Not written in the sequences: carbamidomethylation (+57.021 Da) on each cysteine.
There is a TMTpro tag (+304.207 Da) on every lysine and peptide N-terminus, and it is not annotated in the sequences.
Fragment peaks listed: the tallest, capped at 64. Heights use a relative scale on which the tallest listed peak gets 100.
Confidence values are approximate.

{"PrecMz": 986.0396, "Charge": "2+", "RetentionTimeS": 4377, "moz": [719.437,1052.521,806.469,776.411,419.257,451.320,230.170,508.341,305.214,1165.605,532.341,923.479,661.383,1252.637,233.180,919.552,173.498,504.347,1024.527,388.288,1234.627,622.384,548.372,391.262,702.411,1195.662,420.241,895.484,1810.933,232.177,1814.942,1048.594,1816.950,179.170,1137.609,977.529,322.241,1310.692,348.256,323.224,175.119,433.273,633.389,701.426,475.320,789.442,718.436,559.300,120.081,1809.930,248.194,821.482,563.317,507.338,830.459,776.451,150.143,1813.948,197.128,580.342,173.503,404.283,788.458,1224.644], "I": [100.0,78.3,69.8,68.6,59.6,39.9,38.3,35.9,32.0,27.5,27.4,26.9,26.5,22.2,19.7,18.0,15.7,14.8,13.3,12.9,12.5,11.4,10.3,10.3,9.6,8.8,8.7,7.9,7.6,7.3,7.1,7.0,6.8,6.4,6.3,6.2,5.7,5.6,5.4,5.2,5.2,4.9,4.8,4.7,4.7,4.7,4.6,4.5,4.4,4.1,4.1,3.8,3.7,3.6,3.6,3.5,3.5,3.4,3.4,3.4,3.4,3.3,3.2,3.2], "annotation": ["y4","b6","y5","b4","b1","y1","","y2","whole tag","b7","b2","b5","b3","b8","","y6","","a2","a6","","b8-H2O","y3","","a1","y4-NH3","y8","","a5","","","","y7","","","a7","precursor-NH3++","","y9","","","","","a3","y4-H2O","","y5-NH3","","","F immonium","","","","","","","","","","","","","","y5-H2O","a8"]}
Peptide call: NLEDFEISPNGK
P(correct): 0.99
Modifications: only the fixed ones; Elemental formula: C75[13C]14H141N17[15N]4O28; Calculated mass: 1970.0606 Da; Error: +2.1 ppm; Share of listed intensity explained: 77%; From protein: NACHT and WD repeat domain containing 2 (Nwd2, A0A0G2JZT1); Protein positions: 1538-1549; Species: Rattus norvegicus; Measured neutral mass: 1970.065 Da; Residues whose order the peaks leave open: none

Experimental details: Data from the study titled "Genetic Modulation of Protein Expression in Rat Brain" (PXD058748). The sample is from Rattus norvegicus. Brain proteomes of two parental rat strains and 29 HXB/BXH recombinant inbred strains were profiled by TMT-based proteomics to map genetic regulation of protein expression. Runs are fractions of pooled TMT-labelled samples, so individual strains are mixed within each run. Sample details: material: whole brain. Digestion of the proteins employed trypsin. The measurements used Orbitrap Fusion as the mass spectrometer and HCD for fragmentation.